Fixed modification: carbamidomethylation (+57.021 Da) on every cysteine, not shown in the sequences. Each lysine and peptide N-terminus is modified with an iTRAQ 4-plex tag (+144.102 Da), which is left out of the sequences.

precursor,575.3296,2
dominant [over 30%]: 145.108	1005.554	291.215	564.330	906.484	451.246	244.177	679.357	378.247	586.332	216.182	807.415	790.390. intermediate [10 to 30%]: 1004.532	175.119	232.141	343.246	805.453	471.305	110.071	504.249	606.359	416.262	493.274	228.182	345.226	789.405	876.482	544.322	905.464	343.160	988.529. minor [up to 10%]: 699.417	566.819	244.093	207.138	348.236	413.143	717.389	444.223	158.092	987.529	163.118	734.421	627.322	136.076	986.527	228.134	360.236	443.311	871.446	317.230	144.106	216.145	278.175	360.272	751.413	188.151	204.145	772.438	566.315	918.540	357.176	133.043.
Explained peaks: {"291.215": "y1 +K", "451.246": "y2 +C", "564.330": "y3 +L", "679.357": "y4 +D", "807.415": "y5 +Q", "906.484": "y6 +V", "244.177": "b1 +V", "343.246": "b2 +V", "471.305": "b3 +Q", "586.332": "b4 +D", "699.417": "b5 +L", "789.405": "y5-H2O", "790.390": "y5-NH3", "216.182": "a1", "443.311": "a3", "566.819": "precursor-NH3 2+", "228.134": "internal-VQ", "244.093": "internal-QD", "343.160": "internal-VQD", "357.176": "internal-QDL", "133.043": "Imm-C(cam)", "145.108": "intact tag"}
Call: VVQDLCK - 99%
Modifications: only the fixed ones
Precursor error: -1.8 ppm
Explained intensity: 61%
Bond coverage: 6 of 6
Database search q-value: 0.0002
Taxon: Mus musculus
Precursor neutral mass: 1148.645 Da
Residues the ladder does not order: none

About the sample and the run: Species of origin: Mus musculus. The sample: material: sperm; itraq mix: Cmtm4 knockout and wild type. Protease used: trypsin. Measured on Q Exactive.